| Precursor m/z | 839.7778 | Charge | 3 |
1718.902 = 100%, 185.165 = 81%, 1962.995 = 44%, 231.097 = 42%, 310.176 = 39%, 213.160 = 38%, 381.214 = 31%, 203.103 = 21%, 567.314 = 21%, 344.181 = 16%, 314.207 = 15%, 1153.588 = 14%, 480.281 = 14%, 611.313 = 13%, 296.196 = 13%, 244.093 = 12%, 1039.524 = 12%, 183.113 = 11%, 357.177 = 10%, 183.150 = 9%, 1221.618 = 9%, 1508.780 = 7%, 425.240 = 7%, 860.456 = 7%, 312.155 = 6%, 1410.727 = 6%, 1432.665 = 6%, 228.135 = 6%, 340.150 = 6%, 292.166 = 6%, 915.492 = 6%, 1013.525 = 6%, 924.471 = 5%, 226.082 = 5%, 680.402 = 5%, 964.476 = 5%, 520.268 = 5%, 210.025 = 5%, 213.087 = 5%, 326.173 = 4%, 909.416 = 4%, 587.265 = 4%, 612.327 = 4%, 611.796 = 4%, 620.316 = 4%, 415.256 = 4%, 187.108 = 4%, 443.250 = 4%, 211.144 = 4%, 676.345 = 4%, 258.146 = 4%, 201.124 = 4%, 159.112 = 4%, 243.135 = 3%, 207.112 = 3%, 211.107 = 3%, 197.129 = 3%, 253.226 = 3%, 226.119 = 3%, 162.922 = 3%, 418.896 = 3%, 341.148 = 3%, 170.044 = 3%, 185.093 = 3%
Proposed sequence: LVTELNEPLSNEDRNLLSVAYK (prob. 0.99)
PTMs: none
Monoisotopic mass: 2516.3122 Da
Bonds covered: 11 of 21
Precursor neutral mass: 2516.312 Da
Stretches of unproven order: L1-V2, L5-N6, P8-L9, S10-L16, Y21-K22
Explained peaks: y2 = 310.176; y3 = 381.214; y4 = 480.281; y5 = 567.314; y6 = 680.402; y13 = 1508.780; y15 = 1718.902; y16^2 = 924.471; b2 = 213.160; b3 = 314.207; b4 = 443.250; y2-H2O = 292.166; b3-H2O = 296.196; b4-H2O = 425.240; a2 = 185.165; a4 = 415.256; internal SV-CO = 159.112; internal VT-H2O = 183.113; internal PL-CO = 183.150; internal SV = 187.108; internal VT = 201.124; internal TE-CO = 203.103; internal PL = 211.144; internal TE-H2O = 213.087; internal NE-H2O = 226.082; internal LN = 228.135; internal TE = 231.097; internal EL = 243.135; internal NE = 244.093; internal SVA = 258.146; internal TEL-H2O = 326.173; internal NEP = 341.148; internal TEL = 344.181; internal ELN = 357.177

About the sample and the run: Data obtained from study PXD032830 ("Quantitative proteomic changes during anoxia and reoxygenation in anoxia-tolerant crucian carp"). Recorded for this sample: organism: Carassius carassius. Peptides were produced with trypsin as the protease. Source instrument: Q Exactive.